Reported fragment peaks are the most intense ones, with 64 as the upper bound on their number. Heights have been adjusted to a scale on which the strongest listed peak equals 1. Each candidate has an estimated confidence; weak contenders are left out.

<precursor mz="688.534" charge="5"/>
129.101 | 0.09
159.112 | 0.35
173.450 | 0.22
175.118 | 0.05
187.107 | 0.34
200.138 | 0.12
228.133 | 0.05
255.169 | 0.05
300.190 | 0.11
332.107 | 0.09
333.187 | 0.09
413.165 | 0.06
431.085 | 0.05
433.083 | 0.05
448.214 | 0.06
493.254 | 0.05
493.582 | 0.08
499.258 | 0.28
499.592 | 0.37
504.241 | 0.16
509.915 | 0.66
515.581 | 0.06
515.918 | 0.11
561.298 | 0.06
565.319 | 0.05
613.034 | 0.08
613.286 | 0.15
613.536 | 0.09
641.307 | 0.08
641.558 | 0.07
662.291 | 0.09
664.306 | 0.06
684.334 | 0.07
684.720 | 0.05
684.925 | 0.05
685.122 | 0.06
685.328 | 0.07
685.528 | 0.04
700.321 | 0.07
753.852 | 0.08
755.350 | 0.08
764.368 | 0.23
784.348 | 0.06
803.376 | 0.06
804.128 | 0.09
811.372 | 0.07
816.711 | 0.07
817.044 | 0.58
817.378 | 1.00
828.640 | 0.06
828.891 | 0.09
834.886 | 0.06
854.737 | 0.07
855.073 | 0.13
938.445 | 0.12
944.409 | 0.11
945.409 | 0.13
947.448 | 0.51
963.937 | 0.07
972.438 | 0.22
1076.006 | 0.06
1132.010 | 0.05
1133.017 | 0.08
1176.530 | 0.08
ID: unassigned
Neutral mass: 3437.634 Da

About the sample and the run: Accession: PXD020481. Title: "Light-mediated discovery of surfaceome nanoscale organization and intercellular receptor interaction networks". Thiorhodamine-coupled holo-transferrin in D2O PBS ± 5 mM biocytin-hydrazide, illuminated at 590 nm for 15 min or kept dark; trypsin digest, C18 cleanup; nanoLC C18 reversed phase, Orbitrap DDA, HCD; open modification search. Conditions of this sample: organism: Homo sapiens; material: purified holo-transferrin coupled to thiorhodamine singlet oxygen generator; biocytin-hydrazide: none; method: nanoLC reversed phase C18, Orbitrap Fusion Lumos, data-dependent acquisition. Protease for the digest: trypsin. Tandem mass spectra were obtained by HCD.